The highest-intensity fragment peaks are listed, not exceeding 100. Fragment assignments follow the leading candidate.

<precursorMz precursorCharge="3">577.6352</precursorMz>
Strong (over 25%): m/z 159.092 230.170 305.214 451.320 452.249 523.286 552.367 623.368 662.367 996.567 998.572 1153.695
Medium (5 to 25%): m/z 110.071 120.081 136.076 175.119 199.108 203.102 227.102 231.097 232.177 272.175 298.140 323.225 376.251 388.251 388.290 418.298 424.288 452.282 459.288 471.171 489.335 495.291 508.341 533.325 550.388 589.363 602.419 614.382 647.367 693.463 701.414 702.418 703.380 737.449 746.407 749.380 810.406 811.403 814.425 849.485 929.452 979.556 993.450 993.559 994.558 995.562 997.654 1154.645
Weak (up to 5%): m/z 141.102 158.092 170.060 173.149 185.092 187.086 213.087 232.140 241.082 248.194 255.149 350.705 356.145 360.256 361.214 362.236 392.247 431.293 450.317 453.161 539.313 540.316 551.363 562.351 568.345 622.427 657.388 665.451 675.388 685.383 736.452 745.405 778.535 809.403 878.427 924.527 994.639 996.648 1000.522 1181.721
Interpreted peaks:
| m/z | ion |
|---|---|
| 451.320 | y1 +K(tmtpro) |
| 552.367 | y2 +T |
| 452.249 | b1 +(tmtpro)-M(ox) |
| 523.286 | b2 +A |
| 749.380 | b4 +PE |
| 878.427 | b5 +E |
| 993.450 | b6 +D |
| 361.214 | y3-17^2 |
| 459.288 | b2-64 |
| 685.383 | b4-64 |
| 814.425 | b5-64 |
| 929.452 | b6-64 |
| 495.291 | a2 |
| 298.140 | int APE |
| 356.145 | int PEE |
| 471.171 | int PEED |
| 159.092 | imm W |
| 305.214 | cleaved tag |
Best hit: (tmtpro)-M(ox)APEEDWTK(tmtpro), high
Modifications: a TMTpro tag on the N-terminus, oxidation on M1 and a TMTpro tag on K9
Elemental formula: C64[13C]14H121N13[15N]4O24S
Calculated monoisotopic mass: 1729.8842 Da
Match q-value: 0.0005
From protein: GDP-fucose protein O-fucosyltransferase 2 (Pofut2, Q8VHI3)
Location: 267-275
Taxon: Mus musculus
Neutral mass: 1729.884 Da
Order not shown by the fragments: P3-E4

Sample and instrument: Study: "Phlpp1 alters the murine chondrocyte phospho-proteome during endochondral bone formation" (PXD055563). Origin (species): Mus musculus. Conditions of this sample: material: chondrocytes; extract: total protein (unenriched); fraction: 06. Cleaved with trypsin. Spectra were acquired on Orbitrap Fusion Lumos.